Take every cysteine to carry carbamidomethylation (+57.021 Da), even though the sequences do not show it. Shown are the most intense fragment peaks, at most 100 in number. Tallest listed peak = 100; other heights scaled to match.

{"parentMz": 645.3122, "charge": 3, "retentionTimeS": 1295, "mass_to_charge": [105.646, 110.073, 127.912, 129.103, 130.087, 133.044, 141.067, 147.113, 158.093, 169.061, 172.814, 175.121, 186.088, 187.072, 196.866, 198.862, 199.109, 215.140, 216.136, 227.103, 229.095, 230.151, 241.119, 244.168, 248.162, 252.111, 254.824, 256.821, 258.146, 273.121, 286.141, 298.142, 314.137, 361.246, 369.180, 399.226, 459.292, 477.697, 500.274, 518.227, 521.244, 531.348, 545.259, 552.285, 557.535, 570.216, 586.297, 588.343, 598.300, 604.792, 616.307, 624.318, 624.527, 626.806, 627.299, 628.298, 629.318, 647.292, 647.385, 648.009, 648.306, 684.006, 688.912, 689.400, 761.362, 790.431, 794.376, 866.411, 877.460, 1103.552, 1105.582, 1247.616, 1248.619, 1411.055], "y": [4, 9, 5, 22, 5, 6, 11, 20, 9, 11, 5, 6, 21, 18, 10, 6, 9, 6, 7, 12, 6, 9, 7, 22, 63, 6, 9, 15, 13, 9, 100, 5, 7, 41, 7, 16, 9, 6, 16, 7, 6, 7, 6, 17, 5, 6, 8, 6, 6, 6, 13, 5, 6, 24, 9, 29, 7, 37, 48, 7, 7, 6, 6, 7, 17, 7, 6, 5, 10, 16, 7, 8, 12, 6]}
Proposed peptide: ANSSNNVGSPESTTESKPK [99%]
Mods: none; Precursor error: +6.4 ppm; Share of listed intensity explained: 24%; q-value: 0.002; Source protein: Translation initiation factor IF-2, mitochondrial (IFM1, Q5A5B3); Location: 21-39; Precursor neutral mass: 1932.915 Da; Residues whose order the peaks leave open: A1-N2, S4-V7, G8-S9, P10-E11, S16-K17
Interpreted peaks:
ion	m/z
y_1-H2O	129.103
y_1-NH3	130.087
y_1	147.113
a_2	158.093
b_2-NH3	169.061
b_2	186.088
y_4²⁺	230.151
y_2	244.168
b_3	273.121
int SPE	314.137
y_4	459.292
y_10²⁺	552.285
y_5	588.343
y_12²⁺	624.318
y_7	790.431
y_17-NH3²⁺	866.411
y_8	877.460
y_10	1103.552
y_12	1247.616
y_12 13C	1248.619

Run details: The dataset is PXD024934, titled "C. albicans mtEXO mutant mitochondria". Sample source (organism): Candida albicans. Experimental condition: material: isolated mitochondria; extract: FASP trypsin digest. The protease here was trypsin. The peptide ions were fragmented by HCD; the mass spectrometer was LTQ Orbitrap Elite.